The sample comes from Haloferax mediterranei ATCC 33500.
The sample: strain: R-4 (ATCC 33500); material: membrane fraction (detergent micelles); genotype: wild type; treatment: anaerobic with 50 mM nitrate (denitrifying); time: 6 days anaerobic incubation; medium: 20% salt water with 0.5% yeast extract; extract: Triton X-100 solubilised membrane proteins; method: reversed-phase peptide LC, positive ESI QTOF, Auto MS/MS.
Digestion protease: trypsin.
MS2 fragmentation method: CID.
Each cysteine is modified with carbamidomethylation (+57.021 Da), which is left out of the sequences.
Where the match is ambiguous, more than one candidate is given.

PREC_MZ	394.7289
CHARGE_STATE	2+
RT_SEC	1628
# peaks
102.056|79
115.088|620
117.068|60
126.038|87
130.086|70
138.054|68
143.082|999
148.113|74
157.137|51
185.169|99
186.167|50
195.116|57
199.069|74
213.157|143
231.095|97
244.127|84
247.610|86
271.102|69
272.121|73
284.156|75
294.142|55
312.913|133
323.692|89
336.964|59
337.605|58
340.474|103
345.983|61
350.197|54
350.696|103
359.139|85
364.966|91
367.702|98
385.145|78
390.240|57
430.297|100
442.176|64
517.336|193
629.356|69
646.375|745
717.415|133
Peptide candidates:
#1 AAESLGIK: 95%
Elemental formula: C34H61N9O12 | Mass error: -0.9 ppm | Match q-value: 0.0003 | Observed mass: 787.443 Da
Peak identities: imm E (102.06), a2+ (115.09), y1-NH3+ (130.09), b2+ (143.08), a3+ (244.13), b3+ (272.12), y6++ (323.69), y7-NH3++ (350.70), y4+ (430.30), y5+ (517.34), y6-NH3+ (629.36), y6+ (646.38), y7+ (717.42)